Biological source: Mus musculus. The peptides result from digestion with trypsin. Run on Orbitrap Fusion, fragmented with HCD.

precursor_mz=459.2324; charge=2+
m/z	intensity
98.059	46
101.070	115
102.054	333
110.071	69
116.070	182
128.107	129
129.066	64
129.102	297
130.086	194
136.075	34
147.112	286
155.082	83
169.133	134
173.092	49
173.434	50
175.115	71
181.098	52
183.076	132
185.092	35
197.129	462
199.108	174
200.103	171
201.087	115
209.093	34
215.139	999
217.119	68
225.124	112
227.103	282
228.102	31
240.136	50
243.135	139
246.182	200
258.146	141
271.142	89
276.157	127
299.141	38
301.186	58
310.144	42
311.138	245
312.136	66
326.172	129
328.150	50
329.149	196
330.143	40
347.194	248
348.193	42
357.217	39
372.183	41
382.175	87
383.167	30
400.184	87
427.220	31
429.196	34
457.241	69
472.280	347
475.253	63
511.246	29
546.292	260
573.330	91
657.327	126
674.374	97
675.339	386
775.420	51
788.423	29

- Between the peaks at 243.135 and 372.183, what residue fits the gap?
  The spacing comes out at 129.048. That corresponds to glutamate (E), residue mass 129.043.

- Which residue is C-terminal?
  K, that is, lysine.

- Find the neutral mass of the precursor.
  Using (m/z − 1.00728) × 2, the mass is 916.450 Da.

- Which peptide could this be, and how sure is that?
  EIEENGVK (95%)

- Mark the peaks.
  147.112 = y1, 246.182 = y2, 546.292 = y5, 675.339 = y6, 788.423 = y7, 243.135 = b2, 372.183 = b3, 129.102 = y1-H2O, 130.086 = y1-NH3, 657.327 = y6-H2O, 225.124 = b2-H2O, 102.054 = a1, 215.139 = a2, 271.142 = NGV internal, 400.184 = ENGV internal

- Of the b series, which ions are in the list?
  b2 and b3.

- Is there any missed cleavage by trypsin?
  No.

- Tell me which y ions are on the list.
  y1, y2, y5, y6 and y7.

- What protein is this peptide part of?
  17S U2 SnRNP complex component HTATSF1 (Htatsf1, Q8BGC0), residues 563 to 570.